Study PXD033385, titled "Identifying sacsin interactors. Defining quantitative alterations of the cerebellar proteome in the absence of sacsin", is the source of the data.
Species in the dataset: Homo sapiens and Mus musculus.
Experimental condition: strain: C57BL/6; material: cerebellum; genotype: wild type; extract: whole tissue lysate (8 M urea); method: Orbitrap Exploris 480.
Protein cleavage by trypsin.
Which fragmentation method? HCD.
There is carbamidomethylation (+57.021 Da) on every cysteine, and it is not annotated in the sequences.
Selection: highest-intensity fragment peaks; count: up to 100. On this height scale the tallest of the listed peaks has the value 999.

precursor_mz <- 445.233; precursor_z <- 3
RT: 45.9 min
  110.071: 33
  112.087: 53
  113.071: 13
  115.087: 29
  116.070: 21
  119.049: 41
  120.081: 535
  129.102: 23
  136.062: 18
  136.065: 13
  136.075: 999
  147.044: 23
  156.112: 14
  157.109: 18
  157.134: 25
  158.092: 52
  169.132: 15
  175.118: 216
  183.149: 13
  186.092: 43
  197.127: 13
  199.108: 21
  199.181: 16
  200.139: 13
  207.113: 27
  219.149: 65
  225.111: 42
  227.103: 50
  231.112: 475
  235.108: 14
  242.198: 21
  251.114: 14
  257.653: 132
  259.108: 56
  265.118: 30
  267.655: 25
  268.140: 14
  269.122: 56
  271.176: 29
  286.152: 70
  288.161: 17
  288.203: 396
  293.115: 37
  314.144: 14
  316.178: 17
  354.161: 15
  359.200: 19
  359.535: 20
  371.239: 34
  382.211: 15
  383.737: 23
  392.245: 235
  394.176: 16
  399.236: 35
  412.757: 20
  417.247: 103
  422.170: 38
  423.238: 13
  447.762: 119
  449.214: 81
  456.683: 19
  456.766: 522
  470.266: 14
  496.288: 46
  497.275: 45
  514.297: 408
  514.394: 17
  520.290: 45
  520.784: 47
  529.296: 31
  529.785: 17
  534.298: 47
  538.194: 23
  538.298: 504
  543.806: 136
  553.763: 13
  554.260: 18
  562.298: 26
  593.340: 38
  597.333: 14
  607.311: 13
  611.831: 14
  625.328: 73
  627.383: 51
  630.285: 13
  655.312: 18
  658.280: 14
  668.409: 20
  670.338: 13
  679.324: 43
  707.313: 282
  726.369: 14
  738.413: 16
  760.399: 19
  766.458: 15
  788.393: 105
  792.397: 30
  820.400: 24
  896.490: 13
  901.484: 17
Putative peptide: [-18.0106]-EFYERLPELR
Probability: 0.90
Chemical formula: C62H92N16O17; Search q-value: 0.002; Protein match: Glycogen phosphorylase, brain form (Pygb, Q8CI94); Residues: 731-740; Residues whose order the peaks leave open: none
Fragment ions: 136.075 is Y immonium | 120.081 is F immonium | 456.766 is y7++ | 538.298 is y8++ | 231.112 is a2 | 514.297 is y4 | 288.203 is y2 | 707.313 is b5 | 392.245 is y6++ | 175.118 is y1 | 257.653 is y4++ | 447.762 is y7-H2O++ | 417.247 is y3 | 449.214 is internal YER | 286.152 is internal ER | 259.108 is b2 | 112.087 is R-NH3 immonium | 158.092 is y1-NH3 | 627.383 is y5 | 227.103 is internal PE | 496.288 is y4-H2O | 497.275 is y4-NH3 | 679.324 is a5 | 422.170 is b3 | 293.115 is internal YE | 399.236 is y3-H2O | 529.296 is y8-H2O++ | 265.118 is internal YE-CO | 271.176 is y2-NH3 | 562.298 is internal YERL | 820.400 is b6 | 199.108 is internal PE-CO | 359.535 is y8+++ isotope | 359.200 is y8+++ | 157.109 is y1-H2O | 529.785 is y8-NH3++ | 394.176 is a3 | 354.161 is b5++ | 766.458 is y6-NH3 | 611.831 is y9++ | 268.140 is internal ER-H2O